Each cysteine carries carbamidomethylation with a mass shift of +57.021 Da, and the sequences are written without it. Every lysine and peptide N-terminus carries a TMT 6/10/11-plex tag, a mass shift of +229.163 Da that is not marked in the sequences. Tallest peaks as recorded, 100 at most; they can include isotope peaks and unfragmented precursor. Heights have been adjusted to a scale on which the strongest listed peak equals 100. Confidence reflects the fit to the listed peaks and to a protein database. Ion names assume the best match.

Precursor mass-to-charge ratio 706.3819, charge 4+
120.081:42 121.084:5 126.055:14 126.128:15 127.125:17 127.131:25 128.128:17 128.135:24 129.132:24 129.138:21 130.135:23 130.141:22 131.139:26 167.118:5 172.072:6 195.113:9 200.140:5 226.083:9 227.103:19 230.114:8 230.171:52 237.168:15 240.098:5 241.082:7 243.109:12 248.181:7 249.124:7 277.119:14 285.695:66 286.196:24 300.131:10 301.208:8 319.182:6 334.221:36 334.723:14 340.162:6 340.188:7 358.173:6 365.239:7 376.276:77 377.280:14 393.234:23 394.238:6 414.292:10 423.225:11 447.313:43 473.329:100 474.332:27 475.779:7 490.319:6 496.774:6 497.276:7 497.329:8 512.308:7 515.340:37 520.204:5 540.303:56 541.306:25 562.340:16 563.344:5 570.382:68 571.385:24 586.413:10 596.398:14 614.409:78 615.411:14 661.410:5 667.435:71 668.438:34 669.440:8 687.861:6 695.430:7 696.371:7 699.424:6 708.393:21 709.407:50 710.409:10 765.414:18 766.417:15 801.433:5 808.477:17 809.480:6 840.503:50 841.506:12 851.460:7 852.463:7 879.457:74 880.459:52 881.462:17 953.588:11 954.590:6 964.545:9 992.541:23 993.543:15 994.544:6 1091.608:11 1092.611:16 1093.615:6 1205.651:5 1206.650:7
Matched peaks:
y1	376.28
y2	473.33
y2^2+	237.17
y3	570.38
y3^2+	285.70
y4	667.44
y4^2+	334.22
b1	393.23
b2	540.30
b4	708.39
b5	765.41
b6	879.46
b7	992.54
b8	1091.61
b9	1205.65
a1	365.24
a2	512.31
a6	851.46
a7	964.55
int(PP-28)	167.12
int(GN)	172.07
int(PP)	195.11
int(NQ)	243.11
int(FE-28)	249.12
int(FE)	277.12
int(NQG)	300.13
int(PAGN)	340.16
int(FEEN)	520.20
immonium F	120.08
cleaved tag	230.17
reporter	126.13
reporter	127.13
reporter	127.13
reporter	128.13
reporter	128.14
reporter	129.13
reporter	129.14
reporter	130.14
reporter	130.14
reporter	131.14
immonium F M+1	121.08
y3^2+ M+1	286.20
y4^2+ M+1	334.72
y1 M+1	377.28
b1 M+1	394.24
y2 M+1	474.33
b2 M+1	541.31
y3 M+1	571.39
y4 M+1	668.44
y4 M+2	669.44
b5 M+1	766.42
b6 M+1	880.46
b6 M+2	881.46
b7 M+1	993.54
b7 M+2	994.54
b9 M+1	1206.65
Sequence: YFPAGNIVNQGFFEENVPPPK (firm)
Monoisotopic mass: 2821.4845 Da
Mass error: +5.0 ppm
Source protein: Golgi-associated plant pathogenesis-related protein 1 (Glipr2, Q9CYL5)
Neutral mass: 2821.498 Da
Residues the ladder does not order: P3-A4, Q10-V17
Likely interfering peptide: ALTVPELTQQVFDAK [z=3] - b2 414.29, y2 447.31, b3 515.34, y3 562.34, b4 614.41, y4 709.41, y5 808.48, b6 840.50, b7 953.59

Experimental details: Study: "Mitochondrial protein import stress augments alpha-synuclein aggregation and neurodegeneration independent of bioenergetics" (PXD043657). Source organism: Mus musculus. Experimental condition: material: spinal cord, Triton X-100 insoluble fraction; extract: 0.5% Triton X-100 insoluble fraction. Protein digestion was performed with trypsin. The data come from Orbitrap Fusion Lumos.